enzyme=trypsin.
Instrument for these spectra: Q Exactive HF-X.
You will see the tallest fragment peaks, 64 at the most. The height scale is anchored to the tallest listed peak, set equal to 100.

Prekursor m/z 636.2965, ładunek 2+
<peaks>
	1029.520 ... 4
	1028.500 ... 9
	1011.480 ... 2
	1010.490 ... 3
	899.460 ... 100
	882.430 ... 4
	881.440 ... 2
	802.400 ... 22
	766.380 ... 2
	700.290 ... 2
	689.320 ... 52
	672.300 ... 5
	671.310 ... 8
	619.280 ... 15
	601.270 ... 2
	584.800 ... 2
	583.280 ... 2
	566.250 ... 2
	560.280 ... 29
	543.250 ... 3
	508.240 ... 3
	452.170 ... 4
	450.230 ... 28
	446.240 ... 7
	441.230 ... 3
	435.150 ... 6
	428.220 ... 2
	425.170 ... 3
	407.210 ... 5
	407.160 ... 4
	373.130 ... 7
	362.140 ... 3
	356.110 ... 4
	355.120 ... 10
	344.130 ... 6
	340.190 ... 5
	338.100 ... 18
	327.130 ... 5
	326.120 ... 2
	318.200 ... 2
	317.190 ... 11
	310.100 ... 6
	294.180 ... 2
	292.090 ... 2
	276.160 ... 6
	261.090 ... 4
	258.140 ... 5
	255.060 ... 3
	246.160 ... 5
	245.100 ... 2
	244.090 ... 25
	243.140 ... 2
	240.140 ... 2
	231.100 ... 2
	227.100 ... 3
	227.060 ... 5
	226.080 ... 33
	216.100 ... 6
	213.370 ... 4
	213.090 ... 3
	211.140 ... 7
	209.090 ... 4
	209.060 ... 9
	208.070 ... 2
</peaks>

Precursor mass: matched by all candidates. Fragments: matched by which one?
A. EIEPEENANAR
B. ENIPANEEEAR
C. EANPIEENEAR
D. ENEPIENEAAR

Option D. Matched b and y ions per candidate: 1 for A, 3 for B, 1 for C and 12 for D.

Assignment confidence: 0.99
Fragment matches: {"y8": 899.46, "y6": 689.32, "b2-H2O": 226.08, "y5": 560.28, "y8²⁺": 450.23, "b2": 244.09, "y7": 802.40, "y3": 317.19, "b3-H2O": 355.12, "y9": 1028.50, "y6-H2O": 671.31, "b3": 373.13, "y4": 446.24, "a2": 216.10, "y6-NH3": 672.30, "y2": 246.16, "y8-NH3": 882.43, "b4-H2O": 452.17, "b3-NH3": 356.11, "internal EP-H2O": 209.09, "internal EP": 227.10, "y8-H2O²⁺": 441.23, "y9-H2O": 1010.49, "y5-NH3": 543.25, "b5": 583.28, "b5-NH3": 566.25, "y8-H2O": 881.44, "y9-NH3": 1011.48, "y4-H2O": 428.22}